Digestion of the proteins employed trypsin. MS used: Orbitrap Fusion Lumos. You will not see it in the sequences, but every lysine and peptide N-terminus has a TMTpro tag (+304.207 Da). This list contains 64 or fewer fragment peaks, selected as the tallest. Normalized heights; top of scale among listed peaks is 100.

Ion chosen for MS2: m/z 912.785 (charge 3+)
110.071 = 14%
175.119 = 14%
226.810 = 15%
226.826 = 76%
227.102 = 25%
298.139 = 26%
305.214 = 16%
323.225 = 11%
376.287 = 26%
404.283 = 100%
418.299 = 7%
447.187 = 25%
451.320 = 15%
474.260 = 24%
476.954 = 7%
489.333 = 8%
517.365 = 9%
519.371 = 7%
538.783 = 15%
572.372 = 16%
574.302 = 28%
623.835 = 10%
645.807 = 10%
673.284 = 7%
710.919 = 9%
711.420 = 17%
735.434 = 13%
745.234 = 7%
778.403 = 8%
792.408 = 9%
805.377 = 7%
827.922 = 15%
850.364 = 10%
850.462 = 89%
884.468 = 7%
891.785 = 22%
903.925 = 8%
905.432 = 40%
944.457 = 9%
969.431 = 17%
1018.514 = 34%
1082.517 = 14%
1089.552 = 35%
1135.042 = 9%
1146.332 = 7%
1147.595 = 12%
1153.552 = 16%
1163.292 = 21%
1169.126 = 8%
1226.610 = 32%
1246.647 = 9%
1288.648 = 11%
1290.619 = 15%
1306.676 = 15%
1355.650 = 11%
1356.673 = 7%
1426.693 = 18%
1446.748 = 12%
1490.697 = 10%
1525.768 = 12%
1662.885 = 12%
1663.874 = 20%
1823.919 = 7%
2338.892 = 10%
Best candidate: VPAYDPEAVAEHAIGMM(ox)MTLNR [tentative, 40%]; VPAYDPEAVAEHAIGMMM(ox)TLNR [tentative, 40%]; VPAYDPEAVAEHAIGM(ox)MMTLNR [doubtful, 20%]
Measured neutral mass: 2735.333 Da
Peaks accounted for, taking the likeliest candidate: 175.119 (y1 +R), 969.431 (y8), 1082.517 (y9 +I), 1153.552 (y10 +A), 1290.619 (y11 +H), 645.807 (y11++), 1490.697 (y13 +AE), 404.283 (b1 +V), 572.372 (b3 +PA), 735.434 (b4 +Y), 850.462 (b5 +D), 1147.595 (b8 +PEA), 1246.647 (b9 +V), 1446.748 (b11 +AE), 792.408 (b12++ +H), 827.922 (b13++ +A), 884.468 (b14++ +I), 905.432 (y8-CH4SO), 1018.514 (y9-CH4SO), 1089.552 (y10-CH4SO), 1226.610 (y11-CH4SO), 1355.650 (y12-CH4SO), 1426.693 (y13-CH4SO), 1525.768 (y14-CH4SO), 376.287 (a1), 298.139 (internal PEA), 447.187 (internal PAYD), 673.284 (internal PAYDPE), 110.071 (Imm-H), 305.214 (whole tag)